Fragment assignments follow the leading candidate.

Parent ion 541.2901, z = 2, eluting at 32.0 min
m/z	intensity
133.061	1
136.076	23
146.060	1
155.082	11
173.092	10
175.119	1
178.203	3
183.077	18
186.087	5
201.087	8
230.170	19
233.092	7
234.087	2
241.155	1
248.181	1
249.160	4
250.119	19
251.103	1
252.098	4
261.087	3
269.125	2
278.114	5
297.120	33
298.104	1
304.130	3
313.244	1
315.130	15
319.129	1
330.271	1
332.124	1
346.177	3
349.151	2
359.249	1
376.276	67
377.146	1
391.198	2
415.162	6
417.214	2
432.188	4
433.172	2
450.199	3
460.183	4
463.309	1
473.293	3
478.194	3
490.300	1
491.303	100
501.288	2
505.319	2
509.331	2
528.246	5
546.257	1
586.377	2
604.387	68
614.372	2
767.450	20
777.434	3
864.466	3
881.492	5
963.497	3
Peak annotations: 491.303 (y2), 604.387 (y3), 376.276 (y1), 297.120 (b3-H2O), 136.076 (imm Y), 767.450 (y4), 250.119 (int(NY-CO)), 230.170 (intact tag), 183.077 (b2-H2O), 315.130 (b3), 173.092 (a2), 201.087 (b2), 278.114 (int(NY)), 186.087 (int(AN)), 881.492 (y5), 460.183 (b4-H2O), 450.199 (a4), 478.194 (b4), 864.466 (y5-NH3), 473.293 (y2-H2O), 349.151 (int(ANY)), 586.377 (y3-H2O), 391.198 (int(NYI)), 359.249 (y1-NH3), 298.104 (b3-NH3)
Proposed peptides:
  EANYIDK(+229.16): 0.99
Modifications: a TMT 6/10/11-plex tag on K7; Elemental formula: C45[13C]4H77N10[15N]O16; Precursor mass error: +0.2 ppm; Cleavages seen: 5 of 6; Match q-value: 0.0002; Protein match: Quinone oxidoreductase (Cryz, P47199); Species: Mus musculus; Order taken from the database: E1-A2

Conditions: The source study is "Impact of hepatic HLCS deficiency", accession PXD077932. The biological material was derived from Mus musculus. Sample conditions: run type: fraction series; material: liver; genotype: Hlcs floxed; time: 24 h fasted; tmt mix: eGFP-injected control and iCre-injected Hlcs liver knockout; fraction: 5. Proteolysis: trypsin. Spectra from Orbitrap Fusion Lumos, fragmentation method HCD.